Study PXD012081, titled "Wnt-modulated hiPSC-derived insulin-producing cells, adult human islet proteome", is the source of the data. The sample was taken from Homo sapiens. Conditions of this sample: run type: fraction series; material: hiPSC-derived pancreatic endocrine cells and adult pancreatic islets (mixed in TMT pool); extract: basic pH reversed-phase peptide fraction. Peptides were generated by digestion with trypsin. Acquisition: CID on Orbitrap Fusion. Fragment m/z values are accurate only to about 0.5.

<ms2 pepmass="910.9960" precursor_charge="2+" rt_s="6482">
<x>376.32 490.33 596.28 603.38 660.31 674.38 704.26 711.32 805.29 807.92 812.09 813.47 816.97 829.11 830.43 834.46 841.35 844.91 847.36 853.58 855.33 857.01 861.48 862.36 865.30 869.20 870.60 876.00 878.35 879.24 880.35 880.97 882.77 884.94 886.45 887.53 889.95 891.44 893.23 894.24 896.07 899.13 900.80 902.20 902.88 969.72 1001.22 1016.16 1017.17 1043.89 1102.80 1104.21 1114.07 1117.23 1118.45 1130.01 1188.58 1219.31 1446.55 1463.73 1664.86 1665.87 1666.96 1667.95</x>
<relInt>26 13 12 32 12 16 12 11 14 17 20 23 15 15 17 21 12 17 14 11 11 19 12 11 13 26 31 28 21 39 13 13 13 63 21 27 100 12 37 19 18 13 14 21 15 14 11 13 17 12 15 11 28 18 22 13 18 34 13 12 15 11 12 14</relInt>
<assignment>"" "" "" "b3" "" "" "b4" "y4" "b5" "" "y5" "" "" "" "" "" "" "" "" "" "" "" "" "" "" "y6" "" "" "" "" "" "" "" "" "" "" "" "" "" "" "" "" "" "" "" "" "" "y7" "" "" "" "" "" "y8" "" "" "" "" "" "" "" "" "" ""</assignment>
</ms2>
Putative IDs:
1) (tmt)-EMLTTFGTATYK(tmt) 0.90
Modified residues: a TMT 6/10/11-plex tag on the N-terminus and a TMT 6/10/11-plex tag on K12 | Calculated monoisotopic mass: 1819.9796 Da | Intensity explained: 12% | Backbone bonds with an ion: 6 of 11 | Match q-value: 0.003 | Protein match: E3 ubiquitin-protein ligase UBR2 (UBR2, Q8IWV8) | Taxon: Homo sapiens